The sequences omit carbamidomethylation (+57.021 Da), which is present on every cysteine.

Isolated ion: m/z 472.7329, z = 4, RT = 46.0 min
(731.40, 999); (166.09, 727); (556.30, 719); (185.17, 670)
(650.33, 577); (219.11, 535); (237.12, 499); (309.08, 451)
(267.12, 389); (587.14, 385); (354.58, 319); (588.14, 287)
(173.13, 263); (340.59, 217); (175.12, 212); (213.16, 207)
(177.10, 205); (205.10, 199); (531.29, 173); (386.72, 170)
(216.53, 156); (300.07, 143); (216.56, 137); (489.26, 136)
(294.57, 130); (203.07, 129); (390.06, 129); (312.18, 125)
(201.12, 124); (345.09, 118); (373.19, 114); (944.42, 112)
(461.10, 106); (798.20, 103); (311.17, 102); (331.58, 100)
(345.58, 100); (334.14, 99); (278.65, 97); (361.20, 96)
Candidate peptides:
* GFRQPSASLSDADPFHR (90%)
Mods: none; Chemical formula: C82H122N26O26; Monoisotopic mass: 1886.9024 Da; Matched intensity: 18%; Cleavages seen: 7 of 16; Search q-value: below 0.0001; Source protein: EMD protein (EMD, Q3SX08); Observed mass: 1886.902 Da
Peak assignments:
m/z 175.12: y1
m/z 312.18: y2
m/z 556.30: y4
m/z 278.65: y4 2+
m/z 944.42: y8
m/z 205.10: b2
m/z 361.20: b3
m/z 489.26: b4
m/z 177.10: a2

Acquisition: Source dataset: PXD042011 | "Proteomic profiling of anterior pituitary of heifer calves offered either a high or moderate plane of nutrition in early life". This one is from Bos taurus. Recorded for this sample: material: anterior pituitary; time: 21 weeks of age. Digestion enzyme: trypsin. Note that the data were acquired on Q Exactive HF with HCD fragmentation.